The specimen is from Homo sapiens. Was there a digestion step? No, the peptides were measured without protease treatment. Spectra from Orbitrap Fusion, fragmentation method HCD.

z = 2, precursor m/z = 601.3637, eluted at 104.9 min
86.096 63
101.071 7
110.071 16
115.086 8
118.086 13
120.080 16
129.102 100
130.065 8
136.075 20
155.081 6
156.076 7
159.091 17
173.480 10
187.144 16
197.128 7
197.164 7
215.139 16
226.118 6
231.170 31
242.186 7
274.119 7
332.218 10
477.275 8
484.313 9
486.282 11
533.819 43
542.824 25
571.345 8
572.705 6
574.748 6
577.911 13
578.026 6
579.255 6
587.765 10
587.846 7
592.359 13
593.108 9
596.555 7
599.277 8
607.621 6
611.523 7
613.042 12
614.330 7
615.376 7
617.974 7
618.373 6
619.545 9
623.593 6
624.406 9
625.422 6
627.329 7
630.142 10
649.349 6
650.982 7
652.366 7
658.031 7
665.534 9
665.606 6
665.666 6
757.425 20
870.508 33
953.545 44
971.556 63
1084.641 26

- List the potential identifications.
  KLLESWLTLV (0.99)

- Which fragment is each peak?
  * 86.10 = immonium L/I
* 118.09 = y1
* 159.09 = immonium W
* 187.14 = LT-CO internal
* 197.13 = LT-H2O internal
* 215.14 = LT internal
* 231.17 = y2
* 242.19 = b2
* 274.12 = SW internal
* 332.22 = y3
* 477.28 = b8-H2O(2+)
* 484.31 = b4
* 486.28 = b8(2+)
* 533.82 = b9-H2O(2+)
* 542.82 = b9(2+)
* 571.35 = b5
* 592.36 = parent-H2O(2+)
* 757.43 = b6
* 870.51 = b7
* 953.55 = b8-H2O
* 971.56 = b8
* 1084.64 = b9